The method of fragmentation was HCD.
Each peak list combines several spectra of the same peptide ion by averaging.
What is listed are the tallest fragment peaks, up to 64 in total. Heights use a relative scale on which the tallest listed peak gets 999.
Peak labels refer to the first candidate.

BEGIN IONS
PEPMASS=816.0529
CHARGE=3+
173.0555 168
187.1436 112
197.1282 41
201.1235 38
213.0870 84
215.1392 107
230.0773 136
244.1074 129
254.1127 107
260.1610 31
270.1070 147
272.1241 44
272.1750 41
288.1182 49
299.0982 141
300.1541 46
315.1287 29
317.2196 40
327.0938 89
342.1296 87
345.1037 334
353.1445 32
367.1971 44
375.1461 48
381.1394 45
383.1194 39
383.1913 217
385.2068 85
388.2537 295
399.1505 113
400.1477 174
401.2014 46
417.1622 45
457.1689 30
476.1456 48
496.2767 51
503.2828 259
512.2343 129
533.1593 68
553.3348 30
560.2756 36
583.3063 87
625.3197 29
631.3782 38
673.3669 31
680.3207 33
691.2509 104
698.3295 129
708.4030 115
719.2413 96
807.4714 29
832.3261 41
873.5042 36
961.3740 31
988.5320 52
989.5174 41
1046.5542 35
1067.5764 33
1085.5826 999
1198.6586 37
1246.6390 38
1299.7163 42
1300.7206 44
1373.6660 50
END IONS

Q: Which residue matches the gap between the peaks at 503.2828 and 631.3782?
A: The gap comes to 128.0954. The residue that fits is lysine (K), residue mass 128.0950.

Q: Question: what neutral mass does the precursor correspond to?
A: The expression (m/z − 1.00728) × 3 evaluates to 2445.137 Da.

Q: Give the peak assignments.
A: y3 at 317.2196 | y4 at 388.2537 | y5 at 503.2828 | y6 at 631.3782 | y8 at 873.5042 | y9 at 988.5320 | y10 at 1085.5826 | y11 at 1198.6586 | y12 at 1299.7163 | b2 at 173.0555 | b3 at 230.0773 | b4 at 345.1037 | b5 at 476.1456 | b7 at 719.2413 | b8 at 832.3261 | b9 at 961.3740 | y10-H2O at 1067.5764 | b4-H2O at 327.0938 | a7 at 691.2509 | int. TI-CO at 187.1436 | int. TI-H2O at 197.1282 | int. PD at 213.0870 | int. TI at 215.1392 | int. GW at 244.1074 | int. DAT-H2O at 270.1070 | int. DAT at 288.1182 | int. PDE at 342.1296 | int. MGW at 375.1461 | int. DATI at 401.2014 | int. EDAT at 417.1622 | int. PDELK at 583.3063 | int. PDELKN(deam) at 698.3295 | y12 iso1 at 1300.7206

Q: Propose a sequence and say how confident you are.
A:
* N(deam)GGDMGWLEDATIPDELKN(deam)AGLK, 0.99

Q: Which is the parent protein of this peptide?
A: Periplasmic chaperone PpiD (ppiD, P0ADY1), residues 311 to 333.

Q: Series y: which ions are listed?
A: y3, y4, y5, y6, y8, y9, y10, y11 and y12.

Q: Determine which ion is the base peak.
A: mz=1085.5826; ion=y10; description=the last 10 residues (PDELKNAGLK), charge 1+